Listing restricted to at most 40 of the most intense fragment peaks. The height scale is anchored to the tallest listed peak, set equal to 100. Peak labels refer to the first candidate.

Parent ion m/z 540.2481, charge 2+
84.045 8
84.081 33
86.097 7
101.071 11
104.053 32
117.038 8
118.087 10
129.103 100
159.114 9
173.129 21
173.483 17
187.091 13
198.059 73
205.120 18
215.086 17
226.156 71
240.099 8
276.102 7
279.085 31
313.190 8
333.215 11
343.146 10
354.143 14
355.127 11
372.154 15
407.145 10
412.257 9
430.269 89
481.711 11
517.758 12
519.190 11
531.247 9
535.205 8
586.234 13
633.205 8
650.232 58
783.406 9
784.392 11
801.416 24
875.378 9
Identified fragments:
- 118.087: y1
- 205.120: y2
- 333.215: y3
- 430.269: y4
- 801.416: y7
- 279.085: b2
- 407.145: b3
- 535.205: b4
- 650.232: b5
- 875.378: b7
- 481.711: b8^2
- 412.257: y4-18
- 783.406: y7-18
- 784.392: y7-17
- 215.086: b2-64
- 343.146: b3-64
- 586.234: b5-64
- 633.205: b5-17
- 531.247: parent-18^2
- 226.156: int. PK
- 313.190: int. PKS
- 372.154: int. QQD
- 84.045: imm. Q-17
- 84.081: imm. K-17
- 101.071: imm. Q
- 104.053: imm. M
Suggested sequence: M(+15.99)MQQDPKSV
Conf.: leaning
Lower-ranked matches: MM(+15.99)QQDPKSV - doubtful
From protein: Nuclear receptor coactivator 6 (NCOA6, Q14686)
Position in protein: 1038-1046
Measured neutral mass: 1078.482 Da

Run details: Material from Homo sapiens was analysed. Conditions of this sample: run type: fraction series; strain: SK-N-MC expressing HLA-A*02:01; material: cells; health: Ewing sarcoma; treatment: interferon gamma; dose: 100 IU/mL; time: 24 h; extract: HLA class I peptides (bb7.2 immunoprecipitation); fraction: 9. Peptides analyzed as is, no protease digest. Acquisition: HCD on Orbitrap Fusion.